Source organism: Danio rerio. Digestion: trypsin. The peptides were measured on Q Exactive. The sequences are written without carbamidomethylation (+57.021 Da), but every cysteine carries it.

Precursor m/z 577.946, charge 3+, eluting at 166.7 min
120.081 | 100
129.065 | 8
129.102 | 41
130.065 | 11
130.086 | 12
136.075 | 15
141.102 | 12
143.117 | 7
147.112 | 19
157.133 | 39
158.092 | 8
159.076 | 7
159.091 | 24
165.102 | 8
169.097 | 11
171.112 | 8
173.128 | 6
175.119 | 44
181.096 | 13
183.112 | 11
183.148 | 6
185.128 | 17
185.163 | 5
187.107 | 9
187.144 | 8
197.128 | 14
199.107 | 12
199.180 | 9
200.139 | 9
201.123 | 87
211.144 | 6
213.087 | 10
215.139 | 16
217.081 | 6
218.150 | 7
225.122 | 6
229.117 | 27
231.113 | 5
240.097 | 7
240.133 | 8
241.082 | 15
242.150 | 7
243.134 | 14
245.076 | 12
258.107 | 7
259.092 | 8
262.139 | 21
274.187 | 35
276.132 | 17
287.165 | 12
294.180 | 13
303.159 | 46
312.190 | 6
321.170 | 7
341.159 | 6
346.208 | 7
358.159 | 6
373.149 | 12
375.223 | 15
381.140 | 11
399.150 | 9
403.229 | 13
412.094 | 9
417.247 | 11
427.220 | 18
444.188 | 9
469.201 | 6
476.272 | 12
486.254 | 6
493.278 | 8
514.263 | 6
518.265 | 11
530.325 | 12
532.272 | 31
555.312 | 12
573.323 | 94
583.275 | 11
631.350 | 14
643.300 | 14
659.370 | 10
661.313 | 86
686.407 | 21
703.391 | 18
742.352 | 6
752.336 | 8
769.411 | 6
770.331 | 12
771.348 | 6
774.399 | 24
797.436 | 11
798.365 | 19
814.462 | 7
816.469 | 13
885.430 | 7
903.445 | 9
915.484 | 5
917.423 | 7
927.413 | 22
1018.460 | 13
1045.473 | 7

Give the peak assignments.
175.119 is y1+; 274.187 is y2+; 403.229 is y3+; 532.272 is y4+; 661.313 is y5+; 774.399 is y6+; 903.445 is y7+; 1018.460 is y8+; 185.128 is b2+; 158.092 is y1-NH3+; 514.263 is y4-H2O+; 643.300 is y5-H2O+; 885.430 is y7-H2O+; 583.275 is b6-H2O+; 157.133 is a2+; 358.159 is int LDE

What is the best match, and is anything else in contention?
AIEEGTLDEIEEEVR
Certainty: 98%
Likely co-fragmented peptide: EKGDGPWFQIPTIDK [z=3] - 147.112 is y1+; 262.139 is y2+; 375.223 is y3+; 476.272 is y4+; 573.323 is y5+; 686.407 is y6+; 814.462 is y7+; 1045.473 is b9+